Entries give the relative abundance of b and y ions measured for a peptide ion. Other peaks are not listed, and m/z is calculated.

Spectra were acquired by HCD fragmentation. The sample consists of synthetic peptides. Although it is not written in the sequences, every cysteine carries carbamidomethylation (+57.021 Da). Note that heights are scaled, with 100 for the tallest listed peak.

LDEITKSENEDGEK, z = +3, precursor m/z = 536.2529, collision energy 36
147.1128:23% <y1+>
229.1183:45% <b2+>
276.1554:3% <y2+>
333.1768:39% <y3+>
358.1609:19% <b3+>
448.2038:19% <y4+>
518.2331:19% <y9++>
568.7570:33% <y10++>
577.2464:8% <y5+>
625.2990:13% <y11++>
689.8203:12% <y12++>
691.2893:17% <y6+>
747.3337:28% <y13++>
820.3319:14% <y7+>
907.3640:100% <y8+>
1035.4589:26% <y9+>
1136.5066:32% <y10+>
1249.5907:3% <y11+>

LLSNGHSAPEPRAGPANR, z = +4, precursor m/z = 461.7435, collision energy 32
175.1190:6% <y1+>
227.1754:6% <b2+>
229.1295:1% <y4++>
289.1619:1% <y2+>
355.5247:1% <y10+++>
360.1990:1% <y3+>
419.7357:100% <y8++>
453.9007:12% <y13+++>
457.2518:1% <y4+>
472.9079:8% <y14+++>
484.2570:1% <y9++>
510.9222:7% <y15+++>
514.2732:3% <y5+>
532.7834:24% <y10++>
539.9329:45% <y16+++>
568.3020:19% <y11++>
577.6276:21% <y17+++>
585.3104:4% <y6+>
611.8180:61% <y12++>
680.3475:9% <y13++>
708.8582:12% <y14++>
709.3628:10% <b7+>
765.8796:4% <y15++>
809.3956:3% <y16++>
838.4642:1% <y8+>

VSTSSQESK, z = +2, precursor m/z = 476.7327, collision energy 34
147.1128:23% <y1+>
187.1077:46% <b2+>
234.1448:35% <y2+>
363.1874:18% <y3+>
491.2460:10% <y4+>
578.2780:44% <y5+>
665.3101:59% <y6+>
766.3577:93% <y7+>
853.3898:100% <y8+>

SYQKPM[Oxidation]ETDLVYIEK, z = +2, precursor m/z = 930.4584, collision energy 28
147.1128:14% <y1+>
251.1026:25% <b2+>
276.1554:22% <y2+>
379.1612:37% <b3+>
389.2395:21% <y3+>
507.2562:9% <b4+>
548.7344:7% <b9++>
552.3028:38% <y4+>
605.2764:12% <b10++>
651.3712:7% <y5+>
654.8107:7% <b11++>
677.3340:10% <y11++>
736.3423:5% <b12++>
741.3815:29% <y12++>
764.4553:10% <y6+>
805.4107:9% <y13++>
879.4822:4% <y7+>
980.5299:7% <y8+>
1096.4615:6% <b9+>
1109.5725:3% <y9+>
1209.5457:13% <b10+>
1308.6140:26% <b11+>
1353.6606:100% <y11+>
1471.6774:12% <b12+>
1481.7556:7% <y12+>
1584.7615:5% <b13+>

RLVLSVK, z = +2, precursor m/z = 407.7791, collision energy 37
147.1128:63% <y1+>
246.1812:9% <y2+>
270.1924:7% <b2+>
285.1921:2% <b5++>
333.2133:4% <y3+>
369.2609:34% <b3+>
446.2973:2% <y4+>
482.3449:45% <b4+>
545.3657:1% <y5+>
569.3770:100% <b5+>
658.4498:1% <y6+>
668.4454:11% <b6+>

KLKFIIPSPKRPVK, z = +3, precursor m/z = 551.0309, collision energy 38
147.1128:10% <y1+>
242.1863:18% <b2+>
246.1812:1% <y2+>
250.1712:1% <y4++>
259.1785:1% <b4++>
315.7205:3% <b5++>
343.2340:6% <y3+>
362.7451:31% <y6++>
370.2813:7% <b3+>
406.2610:10% <y7++>
420.7889:1% <b7++>
454.7874:22% <y8++>
464.3049:1% <b8++>
499.3351:15% <y4+>
511.3295:6% <y9++>
517.3497:5% <b4+>
567.8715:1% <y10++>
627.4301:8% <y5+>
630.4337:19% <b5+>
641.4057:4% <y11++>
705.4532:4% <y12++>
724.4828:43% <y6+>
743.5178:8% <b6+>
761.9952:1% <y13++>
811.5148:19% <y7+>
908.5676:100% <y8+>
1021.6517:9% <y9+>
1134.7357:5% <y10+>
1281.8042:3% <y11+>